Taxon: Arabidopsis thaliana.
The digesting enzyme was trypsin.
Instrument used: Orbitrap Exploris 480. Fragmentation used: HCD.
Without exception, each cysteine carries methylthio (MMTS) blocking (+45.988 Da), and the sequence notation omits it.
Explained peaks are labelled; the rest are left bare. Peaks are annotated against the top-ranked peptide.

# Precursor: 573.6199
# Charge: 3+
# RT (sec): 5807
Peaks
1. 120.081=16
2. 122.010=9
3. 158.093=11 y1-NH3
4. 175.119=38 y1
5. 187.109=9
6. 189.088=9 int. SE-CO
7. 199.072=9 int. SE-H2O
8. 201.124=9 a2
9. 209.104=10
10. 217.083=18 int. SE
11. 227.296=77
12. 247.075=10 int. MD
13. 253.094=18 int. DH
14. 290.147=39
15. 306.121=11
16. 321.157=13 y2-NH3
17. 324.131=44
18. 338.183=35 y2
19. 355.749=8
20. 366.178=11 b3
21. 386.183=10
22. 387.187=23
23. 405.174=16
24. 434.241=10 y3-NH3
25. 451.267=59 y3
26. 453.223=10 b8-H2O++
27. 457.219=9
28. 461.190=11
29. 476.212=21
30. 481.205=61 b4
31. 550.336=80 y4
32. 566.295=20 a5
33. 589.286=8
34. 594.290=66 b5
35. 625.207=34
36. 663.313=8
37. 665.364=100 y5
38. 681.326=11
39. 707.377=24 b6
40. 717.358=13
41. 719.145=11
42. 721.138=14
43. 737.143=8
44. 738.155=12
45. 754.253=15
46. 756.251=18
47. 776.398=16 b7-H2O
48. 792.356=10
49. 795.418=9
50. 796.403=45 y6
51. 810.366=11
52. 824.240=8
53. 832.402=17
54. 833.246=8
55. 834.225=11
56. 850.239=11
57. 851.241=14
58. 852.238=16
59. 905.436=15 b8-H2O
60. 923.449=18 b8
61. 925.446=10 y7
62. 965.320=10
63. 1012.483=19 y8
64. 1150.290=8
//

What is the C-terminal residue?
Arginine, R.

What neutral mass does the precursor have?
That works out to 1717.838 Da: (m/z − 1.00728) × 3.

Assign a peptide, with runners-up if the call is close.
IDHDILSEMDVLYR
Confidence in the match: 0.99

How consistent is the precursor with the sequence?
Calculation gives m/z 573.6188, hence an error of +1.9 ppm.

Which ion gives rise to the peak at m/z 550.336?
The peak at m/z 550.336 is y4: the last 4 residues (VLYR), charge 1+.